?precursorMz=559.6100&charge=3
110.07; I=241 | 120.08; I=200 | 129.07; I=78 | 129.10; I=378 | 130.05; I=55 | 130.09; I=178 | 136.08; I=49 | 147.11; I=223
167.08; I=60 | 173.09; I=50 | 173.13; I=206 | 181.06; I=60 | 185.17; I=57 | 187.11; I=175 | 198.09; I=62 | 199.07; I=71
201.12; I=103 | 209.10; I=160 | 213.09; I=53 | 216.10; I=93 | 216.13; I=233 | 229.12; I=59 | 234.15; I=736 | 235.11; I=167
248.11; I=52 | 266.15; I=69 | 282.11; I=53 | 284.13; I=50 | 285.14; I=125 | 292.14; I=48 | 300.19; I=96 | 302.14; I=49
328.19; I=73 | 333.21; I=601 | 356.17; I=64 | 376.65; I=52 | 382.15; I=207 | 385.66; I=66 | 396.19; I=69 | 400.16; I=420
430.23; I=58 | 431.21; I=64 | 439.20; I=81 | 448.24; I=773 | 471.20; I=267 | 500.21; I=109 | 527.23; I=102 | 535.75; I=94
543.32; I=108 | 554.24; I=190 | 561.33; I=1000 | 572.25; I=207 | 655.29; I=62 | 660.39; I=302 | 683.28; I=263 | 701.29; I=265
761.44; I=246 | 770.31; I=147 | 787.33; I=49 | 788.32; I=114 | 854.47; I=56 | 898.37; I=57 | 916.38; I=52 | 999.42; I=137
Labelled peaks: 147.11 (y1), 234.15 (y2), 333.21 (y3), 448.24 (y4), 561.33 (y5), 660.39 (y6), 761.44 (y7), 400.16 (b3), 471.20 (b4), 572.25 (b5), 701.29 (b6), 788.32 (b7), 916.38 (b8), 129.10 (y1-H2O), 130.09 (y1-NH3), 216.13 (y2-H2O), 430.23 (y4-H2O), 431.21 (y4-NH3), 543.32 (y5-H2O), 382.15 (b3-H2O), 554.24 (b5-H2O), 683.28 (b6-H2O), 770.31 (b7-H2O), 385.66 (b7-H2O(2+)), 898.37 (b8-H2O), 999.42 (b9-H2O), 500.21 (b9-H2O(2+)), 235.11 (a2), 173.09 (AT internal), 173.13 (TV-CO internal), 187.11 (VS internal), 198.09 (SQ-H2O internal), 201.12 (TV internal), 209.10 (HA internal), 216.10 (SQ internal), 229.12 (LN(deam) internal), 284.13 (ATE-H2O internal), 285.14 (FH internal), 302.14 (ATE internal), 328.19 (VLN(deam) internal), 356.17 (FHA internal), 439.20 (HATE internal), 110.07 (immonium H), 120.08 (immonium F)
Assignment: DFHATESQTVLN(deam)VSK, probability 0.99
Elemental formula: C72H113N19O27; Theoretical neutral mass: 1675.8053 Da; Bond coverage: 12 of 14; From protein: GRAM domain-containing protein 2B (GRAMD2B, Q96HH9); Protein's organism: Homo sapiens; Neutral mass: 1675.808 Da; Order not fixed by the main ion series: D1-H3

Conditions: Taxonomy: Homo sapiens. Digestion was done with trypsin. Spectra were acquired by HCD fragmentation.